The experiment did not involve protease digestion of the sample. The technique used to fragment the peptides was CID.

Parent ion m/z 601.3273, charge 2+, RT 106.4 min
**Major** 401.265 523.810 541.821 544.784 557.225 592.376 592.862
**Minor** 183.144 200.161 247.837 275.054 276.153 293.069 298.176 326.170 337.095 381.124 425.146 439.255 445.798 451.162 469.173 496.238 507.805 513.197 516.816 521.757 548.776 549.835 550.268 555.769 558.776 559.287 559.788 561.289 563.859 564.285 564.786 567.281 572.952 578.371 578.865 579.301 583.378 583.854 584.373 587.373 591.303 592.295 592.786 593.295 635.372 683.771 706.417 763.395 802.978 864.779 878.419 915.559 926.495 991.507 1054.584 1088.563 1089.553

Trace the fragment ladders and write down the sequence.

Given a precursor m/z of 601.3273 and a charge of 2+, the neutral mass equals 1200.640 Da.

From the C-terminus, the y series, with water plus one proton (19.018) as its origin:
y2 276.153: +257.135 = possibly A + W, or E + K, or R + T
y4 496.238: +220.085 = possibly G + Y
y5 567.281: +71.043 = A
y7 763.395: +196.114 = possibly P + V
y8 878.419: +115.024 = D
y9 991.507: +113.088 = L/I
y10 1088.563: +97.056 = P
Intact peptide (MH+) less the final y ion: 113.08 = L/I

The b-ion series, read from the N-terminus, with a start of 1.007 (one proton):
b? 439.255: +438.248 = a gap (residues unknown)
b? 635.372: +196.117 = possibly P + V
b? 706.417: +71.045 = A
b? 926.495: +220.078 = possibly G + Y
b? 1054.584: +128.089 = K
Interval from the last b ion to the full peptide (MH+ less H2O): 129.05 = E

The steps fix LPLD[196.117 Da]A[220.078 Da]KE, where a mass stands for residues that they leave open. L stands for leucine or isoleucine, which have the same mass.

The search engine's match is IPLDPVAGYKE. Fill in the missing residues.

PV weighs 196.121, for the gap of 196.117.
GY weighs 220.085, for the gap of 220.078.
The peptide's calculated mass is 1200.639 Da.

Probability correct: 99%
Peak identities: 276.153 is y(2), 326.170 is int PLD, 439.255 is b(4), 496.238 is y(4), 544.784 is y(10)^2, 567.281 is y(5), 635.372 is b(6), 706.417 is b(7), 763.395 is y(7), 878.419 is y(8), 926.495 is b(9), 991.507 is y(9), 1054.584 is b(10), 1088.563 is y(10)